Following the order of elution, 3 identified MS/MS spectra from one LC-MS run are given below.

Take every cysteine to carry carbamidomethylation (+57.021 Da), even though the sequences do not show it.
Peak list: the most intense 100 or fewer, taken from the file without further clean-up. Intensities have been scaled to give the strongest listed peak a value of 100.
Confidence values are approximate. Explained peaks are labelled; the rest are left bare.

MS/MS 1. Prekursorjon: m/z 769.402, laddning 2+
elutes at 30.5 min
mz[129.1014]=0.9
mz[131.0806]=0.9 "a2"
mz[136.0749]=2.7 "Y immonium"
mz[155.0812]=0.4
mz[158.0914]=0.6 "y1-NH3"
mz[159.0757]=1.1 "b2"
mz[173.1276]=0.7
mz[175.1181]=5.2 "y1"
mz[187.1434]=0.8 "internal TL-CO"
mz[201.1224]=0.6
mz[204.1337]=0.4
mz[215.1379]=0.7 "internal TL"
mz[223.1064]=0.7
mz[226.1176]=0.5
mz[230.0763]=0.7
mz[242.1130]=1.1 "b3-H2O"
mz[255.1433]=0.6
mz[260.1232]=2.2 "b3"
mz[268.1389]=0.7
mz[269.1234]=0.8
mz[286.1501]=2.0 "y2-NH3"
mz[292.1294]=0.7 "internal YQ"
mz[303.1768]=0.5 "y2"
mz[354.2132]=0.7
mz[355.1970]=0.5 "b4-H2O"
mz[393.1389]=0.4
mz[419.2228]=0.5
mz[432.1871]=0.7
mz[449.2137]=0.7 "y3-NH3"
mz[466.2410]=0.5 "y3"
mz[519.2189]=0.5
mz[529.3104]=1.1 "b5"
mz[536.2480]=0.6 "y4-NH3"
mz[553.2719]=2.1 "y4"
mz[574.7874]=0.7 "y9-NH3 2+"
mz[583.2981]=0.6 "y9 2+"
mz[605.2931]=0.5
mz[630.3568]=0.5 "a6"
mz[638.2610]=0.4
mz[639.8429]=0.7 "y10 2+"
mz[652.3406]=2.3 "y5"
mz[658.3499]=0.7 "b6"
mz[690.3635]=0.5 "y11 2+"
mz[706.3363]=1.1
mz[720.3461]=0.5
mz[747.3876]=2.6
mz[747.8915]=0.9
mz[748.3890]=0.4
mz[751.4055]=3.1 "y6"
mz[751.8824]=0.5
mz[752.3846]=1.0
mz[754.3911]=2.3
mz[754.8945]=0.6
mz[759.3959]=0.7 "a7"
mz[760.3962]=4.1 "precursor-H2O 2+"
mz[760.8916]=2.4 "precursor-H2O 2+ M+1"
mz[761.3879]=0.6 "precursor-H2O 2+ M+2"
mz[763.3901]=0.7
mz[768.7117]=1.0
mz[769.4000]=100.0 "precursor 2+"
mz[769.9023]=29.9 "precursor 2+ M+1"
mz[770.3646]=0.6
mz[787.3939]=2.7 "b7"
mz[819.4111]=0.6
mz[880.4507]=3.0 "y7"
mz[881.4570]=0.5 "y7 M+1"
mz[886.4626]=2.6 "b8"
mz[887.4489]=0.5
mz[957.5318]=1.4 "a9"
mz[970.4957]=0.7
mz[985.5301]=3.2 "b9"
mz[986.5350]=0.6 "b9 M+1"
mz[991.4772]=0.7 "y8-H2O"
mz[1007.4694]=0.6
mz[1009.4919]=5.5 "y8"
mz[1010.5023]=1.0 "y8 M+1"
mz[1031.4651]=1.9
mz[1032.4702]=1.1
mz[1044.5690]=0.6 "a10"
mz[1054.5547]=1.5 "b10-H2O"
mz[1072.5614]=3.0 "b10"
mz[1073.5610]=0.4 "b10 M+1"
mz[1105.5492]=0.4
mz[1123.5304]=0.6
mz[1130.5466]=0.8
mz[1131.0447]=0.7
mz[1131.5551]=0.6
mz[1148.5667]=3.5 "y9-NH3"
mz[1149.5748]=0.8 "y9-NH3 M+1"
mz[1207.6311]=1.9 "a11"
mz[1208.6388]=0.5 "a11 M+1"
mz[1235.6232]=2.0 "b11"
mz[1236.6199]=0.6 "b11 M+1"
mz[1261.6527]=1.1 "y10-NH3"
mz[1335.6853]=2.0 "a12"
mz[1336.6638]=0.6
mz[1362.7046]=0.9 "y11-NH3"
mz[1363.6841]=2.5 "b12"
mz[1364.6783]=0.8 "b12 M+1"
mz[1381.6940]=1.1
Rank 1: SATLREEVVSYQR
Certainty: high
Next best: none

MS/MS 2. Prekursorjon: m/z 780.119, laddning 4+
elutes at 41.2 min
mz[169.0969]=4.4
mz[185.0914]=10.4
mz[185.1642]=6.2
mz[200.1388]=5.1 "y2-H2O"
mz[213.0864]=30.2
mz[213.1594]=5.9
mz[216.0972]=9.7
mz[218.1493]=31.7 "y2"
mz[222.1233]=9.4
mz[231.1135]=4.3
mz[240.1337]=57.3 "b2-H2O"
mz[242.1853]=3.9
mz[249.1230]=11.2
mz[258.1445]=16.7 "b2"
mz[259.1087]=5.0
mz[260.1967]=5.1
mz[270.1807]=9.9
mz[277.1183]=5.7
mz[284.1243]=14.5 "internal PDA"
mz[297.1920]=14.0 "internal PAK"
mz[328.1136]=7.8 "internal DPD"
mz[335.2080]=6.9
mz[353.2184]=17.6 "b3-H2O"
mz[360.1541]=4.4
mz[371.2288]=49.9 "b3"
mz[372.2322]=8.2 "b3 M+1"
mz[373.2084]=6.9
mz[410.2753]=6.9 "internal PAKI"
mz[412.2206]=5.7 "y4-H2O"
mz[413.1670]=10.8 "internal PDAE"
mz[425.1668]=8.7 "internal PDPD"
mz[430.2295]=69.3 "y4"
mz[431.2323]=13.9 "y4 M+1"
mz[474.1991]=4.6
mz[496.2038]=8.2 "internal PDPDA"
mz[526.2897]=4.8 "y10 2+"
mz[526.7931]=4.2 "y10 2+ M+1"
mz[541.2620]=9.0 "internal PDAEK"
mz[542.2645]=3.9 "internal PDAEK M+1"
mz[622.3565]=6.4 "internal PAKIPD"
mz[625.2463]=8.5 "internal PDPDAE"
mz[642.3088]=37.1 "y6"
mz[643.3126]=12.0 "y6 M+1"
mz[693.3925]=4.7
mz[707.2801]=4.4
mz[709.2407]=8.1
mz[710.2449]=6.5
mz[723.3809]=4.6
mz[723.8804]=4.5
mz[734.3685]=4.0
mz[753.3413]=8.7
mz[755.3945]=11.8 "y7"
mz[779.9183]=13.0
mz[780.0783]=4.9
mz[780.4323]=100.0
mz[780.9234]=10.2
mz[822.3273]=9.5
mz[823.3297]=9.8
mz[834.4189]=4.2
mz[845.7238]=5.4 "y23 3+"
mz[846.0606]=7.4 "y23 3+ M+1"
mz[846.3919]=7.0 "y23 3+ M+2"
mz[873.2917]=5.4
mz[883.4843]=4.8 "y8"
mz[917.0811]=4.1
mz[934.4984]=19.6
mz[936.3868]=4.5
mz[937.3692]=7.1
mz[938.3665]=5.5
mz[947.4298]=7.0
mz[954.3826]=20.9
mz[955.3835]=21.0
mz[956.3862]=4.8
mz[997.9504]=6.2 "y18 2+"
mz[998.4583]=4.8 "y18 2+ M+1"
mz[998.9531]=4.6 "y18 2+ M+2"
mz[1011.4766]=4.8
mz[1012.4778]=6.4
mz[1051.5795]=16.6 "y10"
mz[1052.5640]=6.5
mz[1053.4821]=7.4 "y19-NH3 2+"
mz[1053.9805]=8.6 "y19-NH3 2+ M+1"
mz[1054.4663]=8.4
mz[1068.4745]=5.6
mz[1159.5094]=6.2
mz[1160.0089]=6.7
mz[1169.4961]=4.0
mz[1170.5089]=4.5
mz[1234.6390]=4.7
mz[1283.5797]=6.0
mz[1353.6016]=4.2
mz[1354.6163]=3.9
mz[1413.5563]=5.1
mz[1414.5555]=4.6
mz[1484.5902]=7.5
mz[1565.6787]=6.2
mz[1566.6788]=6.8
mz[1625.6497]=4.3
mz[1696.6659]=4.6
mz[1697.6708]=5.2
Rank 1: EKIPDPDAEKPDDWDEDAPAKIPDPDAK
Certainty: fairly high
Next best: none

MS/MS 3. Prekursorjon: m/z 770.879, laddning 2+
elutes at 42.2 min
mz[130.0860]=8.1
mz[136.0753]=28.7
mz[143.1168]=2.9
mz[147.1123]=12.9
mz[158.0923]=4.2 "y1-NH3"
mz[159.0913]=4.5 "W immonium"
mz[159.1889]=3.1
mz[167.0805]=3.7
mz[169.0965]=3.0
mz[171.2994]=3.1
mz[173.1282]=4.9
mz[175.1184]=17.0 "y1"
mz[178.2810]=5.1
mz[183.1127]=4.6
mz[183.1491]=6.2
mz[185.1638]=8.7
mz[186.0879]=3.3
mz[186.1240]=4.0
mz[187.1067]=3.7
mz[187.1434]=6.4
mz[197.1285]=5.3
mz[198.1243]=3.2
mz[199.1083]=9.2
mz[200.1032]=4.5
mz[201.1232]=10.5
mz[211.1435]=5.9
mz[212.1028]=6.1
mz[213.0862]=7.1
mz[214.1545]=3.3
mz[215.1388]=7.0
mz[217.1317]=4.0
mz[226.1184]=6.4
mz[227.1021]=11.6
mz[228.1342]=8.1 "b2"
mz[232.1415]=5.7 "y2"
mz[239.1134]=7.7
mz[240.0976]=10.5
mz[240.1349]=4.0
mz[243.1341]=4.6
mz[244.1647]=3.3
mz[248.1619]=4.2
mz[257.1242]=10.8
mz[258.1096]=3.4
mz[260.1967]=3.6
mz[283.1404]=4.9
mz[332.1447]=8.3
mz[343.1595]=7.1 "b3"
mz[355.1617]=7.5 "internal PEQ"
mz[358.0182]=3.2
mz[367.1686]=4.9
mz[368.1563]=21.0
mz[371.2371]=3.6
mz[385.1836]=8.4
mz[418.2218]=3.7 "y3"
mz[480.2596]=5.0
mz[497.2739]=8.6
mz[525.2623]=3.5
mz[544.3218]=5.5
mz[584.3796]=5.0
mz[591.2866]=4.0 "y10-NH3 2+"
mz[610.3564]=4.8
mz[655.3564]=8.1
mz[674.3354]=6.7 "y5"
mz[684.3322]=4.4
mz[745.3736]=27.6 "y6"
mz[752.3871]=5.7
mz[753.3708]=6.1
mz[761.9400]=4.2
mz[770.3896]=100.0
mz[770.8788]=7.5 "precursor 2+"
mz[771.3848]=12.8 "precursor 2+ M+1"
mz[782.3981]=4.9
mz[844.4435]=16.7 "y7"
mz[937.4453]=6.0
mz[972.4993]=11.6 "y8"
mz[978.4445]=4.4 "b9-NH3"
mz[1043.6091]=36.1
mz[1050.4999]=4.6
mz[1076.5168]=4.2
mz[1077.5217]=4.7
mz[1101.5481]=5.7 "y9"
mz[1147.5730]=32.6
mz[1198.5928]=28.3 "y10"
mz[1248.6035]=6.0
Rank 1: LNDPEQVAQQWGR
Certainty: high
Next best: none

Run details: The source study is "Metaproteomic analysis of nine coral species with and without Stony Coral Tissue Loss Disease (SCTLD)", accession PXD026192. Recorded for this sample: organism: Dichocoenia stokesii; material: coral nubbin (tissue with skeleton). Proteolytic enzyme: trypsin. The instrument was Orbitrap Fusion Lumos.